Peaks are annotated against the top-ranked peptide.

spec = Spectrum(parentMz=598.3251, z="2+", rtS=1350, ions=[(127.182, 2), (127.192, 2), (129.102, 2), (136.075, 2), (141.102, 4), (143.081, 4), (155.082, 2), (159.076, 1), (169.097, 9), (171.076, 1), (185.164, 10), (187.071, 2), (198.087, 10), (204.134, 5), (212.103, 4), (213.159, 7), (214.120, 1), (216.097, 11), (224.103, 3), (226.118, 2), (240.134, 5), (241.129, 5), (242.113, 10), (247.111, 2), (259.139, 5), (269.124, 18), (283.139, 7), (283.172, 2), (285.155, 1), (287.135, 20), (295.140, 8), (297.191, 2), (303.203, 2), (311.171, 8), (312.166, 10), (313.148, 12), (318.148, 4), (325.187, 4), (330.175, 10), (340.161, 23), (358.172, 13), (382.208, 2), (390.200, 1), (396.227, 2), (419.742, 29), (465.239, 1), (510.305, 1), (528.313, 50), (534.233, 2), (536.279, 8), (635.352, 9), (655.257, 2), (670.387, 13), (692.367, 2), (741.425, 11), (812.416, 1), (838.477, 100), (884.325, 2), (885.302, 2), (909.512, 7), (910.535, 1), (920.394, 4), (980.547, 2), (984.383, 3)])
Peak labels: y2 +GK = 204.134 | y3 +V = 303.203 | y6 +PGA = 528.313 | y8 +AA = 670.387 | y9 +A = 741.425 | y10 +P = 838.477 | y10++ = 419.742 | y11 +A = 909.512 | y12 +A = 980.547 | b3 +AGS = 216.097 | b4 +A = 287.135 | b5 +A = 358.172 | y1-H2O = 129.102 | b3-H2O = 198.087 | b4-H2O = 269.124 | b5-H2O = 340.161 | a4 = 259.139 | a5 = 330.175 | internal AP-CO = 141.102 | internal AA = 143.081 | internal PG = 155.082 | internal SA = 159.076 | internal AP = 169.097 | internal AAA = 214.120 | internal APG = 226.118 | internal AAP = 240.134 | internal GAVG = 285.155 | internal AAPA = 311.171 | internal PGAV = 325.187 | internal PGAVG = 382.208
Putative peptide: AGSAAPAAAPGAVGK
ID confidence: 99%
PTMs: none | Chemical formula: C51H86N16O17 | Precursor mass error: -0.0 ppm | Explained intensity: 73% | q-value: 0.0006 | Protein: ATP synthase subunit beta (ATP5B, A0A2B4SJB0) | Location: 62-76 | Observed mass: 1194.636 Da

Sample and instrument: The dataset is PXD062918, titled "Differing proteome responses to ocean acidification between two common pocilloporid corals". This one is from Stylophora pistillata. Sample details: material: whole body tissue; treatment: seawater pCO2 ~480 ppm (control); time: 62 days; medium: seawater at 28 C; method: Q Exactive HF, label-free. Proteins were digested with trypsin. Fragmentation = HCD.